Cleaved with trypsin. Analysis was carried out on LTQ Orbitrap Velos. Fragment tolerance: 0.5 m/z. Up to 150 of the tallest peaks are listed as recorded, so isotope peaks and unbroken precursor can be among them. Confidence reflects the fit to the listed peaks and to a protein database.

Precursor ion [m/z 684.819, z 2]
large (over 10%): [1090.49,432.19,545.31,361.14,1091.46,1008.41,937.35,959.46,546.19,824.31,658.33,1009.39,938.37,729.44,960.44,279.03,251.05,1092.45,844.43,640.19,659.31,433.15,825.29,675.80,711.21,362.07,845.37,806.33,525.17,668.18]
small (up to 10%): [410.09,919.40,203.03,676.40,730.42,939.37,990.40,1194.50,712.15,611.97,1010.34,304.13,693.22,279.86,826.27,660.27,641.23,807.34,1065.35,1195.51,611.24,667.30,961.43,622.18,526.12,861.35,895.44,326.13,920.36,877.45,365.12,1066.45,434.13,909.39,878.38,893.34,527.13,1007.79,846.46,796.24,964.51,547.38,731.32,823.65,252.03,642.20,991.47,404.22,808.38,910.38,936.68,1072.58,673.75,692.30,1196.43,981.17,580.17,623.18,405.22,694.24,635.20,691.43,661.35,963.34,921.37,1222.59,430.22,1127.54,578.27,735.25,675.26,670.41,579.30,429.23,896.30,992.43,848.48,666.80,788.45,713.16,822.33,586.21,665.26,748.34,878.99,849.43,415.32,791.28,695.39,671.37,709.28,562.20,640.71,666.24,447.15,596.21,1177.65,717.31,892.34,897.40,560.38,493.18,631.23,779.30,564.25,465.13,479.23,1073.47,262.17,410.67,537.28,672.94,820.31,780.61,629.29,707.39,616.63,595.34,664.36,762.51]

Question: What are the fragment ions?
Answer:
m/z 304.13: y2 +ER
m/z 361.14: y3 +G
m/z 432.19: y4 +A
m/z 545.31: y5 +L
m/z 658.33: y6 +L
m/z 729.44: y7 +A
m/z 844.43: y8 +D
m/z 959.46: y9 +D
m/z 1090.49: y10 +M
m/z 611.24: y11(2+) +M
m/z 279.03: b2 +FM
m/z 410.09: b3 +M
m/z 525.17: b4 +D
m/z 640.19: b5 +D
m/z 711.21: b6 +A
m/z 824.31: b7 +L
m/z 937.35: b8 +L
m/z 1008.41: b9 +A
m/z 1065.35: b10 +G
m/z 1194.50: b11 +E
m/z 622.18: b5-18
m/z 693.22: b6-18
m/z 806.33: b7-18
m/z 919.40: b8-18
m/z 990.40: b9-18
m/z 251.05: a2
m/z 909.39: a8
m/z 675.80: parent-18(2+)
m/z 362.07: y3 iso1
m/z 433.15: y4 iso1
m/z 526.12: b4 iso1
m/z 623.18: b5-18 iso1
m/z 659.31: y6 iso1
m/z 694.24: b6-18 iso1
m/z 712.15: b6 iso1
m/z 730.42: y7 iso1
m/z 807.34: b7-18 iso1
m/z 825.29: b7 iso1
m/z 845.37: y8 iso1
m/z 920.36: b8-18 iso1
m/z 938.37: b8 iso1
m/z 960.44: y9 iso1
m/z 991.47: b9-18 iso1
m/z 1009.39: b9 iso1
m/z 1066.45: b10 iso1
m/z 1091.46: y10 iso1
m/z 1195.51: b11 iso1

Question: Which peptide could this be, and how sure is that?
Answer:
#1 FMMDDALLAGER - 99%